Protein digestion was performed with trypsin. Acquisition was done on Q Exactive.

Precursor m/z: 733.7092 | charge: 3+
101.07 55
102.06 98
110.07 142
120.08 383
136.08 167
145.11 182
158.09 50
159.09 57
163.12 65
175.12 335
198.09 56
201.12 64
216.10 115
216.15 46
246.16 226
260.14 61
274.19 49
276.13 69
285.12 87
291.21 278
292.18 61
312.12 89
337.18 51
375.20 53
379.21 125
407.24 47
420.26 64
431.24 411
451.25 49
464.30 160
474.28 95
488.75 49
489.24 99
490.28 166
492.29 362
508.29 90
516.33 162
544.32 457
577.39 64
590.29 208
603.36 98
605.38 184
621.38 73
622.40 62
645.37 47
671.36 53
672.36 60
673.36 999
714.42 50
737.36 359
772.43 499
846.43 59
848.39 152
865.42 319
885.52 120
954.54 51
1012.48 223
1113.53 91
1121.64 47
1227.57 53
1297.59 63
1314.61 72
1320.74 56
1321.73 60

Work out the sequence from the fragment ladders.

Precursor neutral mass is 2198.106 Da (m/z 733.7092, charge state 3+).

In the y series, reading runs from the C-terminus and begins at water plus a proton (19.018):
y1 175.12: +156.10 = R
y2 246.16: +71.04 = A
y3 375.20: +129.04 = E
y4 489.24: +114.04 = N
y5 590.29: +101.05 = T
y6 737.36: +147.07 = F
y7 865.42: +128.06 = Q
y8 1012.48: +147.06 = F
y9 1113.53: +101.05 = T
y10 1227.57: +114.04 = N
y11 1314.61: +87.04 = S
Interval from the last y ion to the full peptide (MH+): 884.50 = residues left unassigned

In the b series, reading runs from the N-terminus and begins at a proton (1.007):
b1 216.15: +215.14 = A with the terminal +144.10
b3 431.24: +215.09 = possibly N + T, or Q + S
b4 544.32: +113.08 = L/I
b5 673.36: +129.04 = E
b6 772.43: +99.07 = V
b7 885.52: +113.09 = L/I

Together the steps give (+144.10)-A[215.09]LEVLSNTFQFTNEAR, with each open stretch written as its mass. L = Leu or Ile.

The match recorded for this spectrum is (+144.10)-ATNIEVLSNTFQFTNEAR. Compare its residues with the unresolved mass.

215.09 = TN (calculated 215.091)
Its calculated mass is 2198.109 Da, and the precursor gives 2198.106.

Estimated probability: 99%
Fragment matches: b_5 673.36, b_6 772.43, b_4 544.32, b_3 431.24, imm F 120.08, y_6 737.36, y_1 175.12, y_7 865.42, y_2 246.16, y_8 1012.48, y_5 590.29, whole tag 145.11, a_4 516.33, y_7-NH3 848.39, b_7 885.52, internal TN 216.10, y_4 489.24, imm E 102.06, y_9 1113.53, y_11 1314.61, internal FQ 276.13, internal LS 201.12, y_11-NH3 1297.59, internal TN-H2O 198.09, imm Q 101.07, y_10 1227.57, y_3 375.20, b_8-H2O 954.54, y_1-NH3 158.09, a_5 645.37, b_1 216.15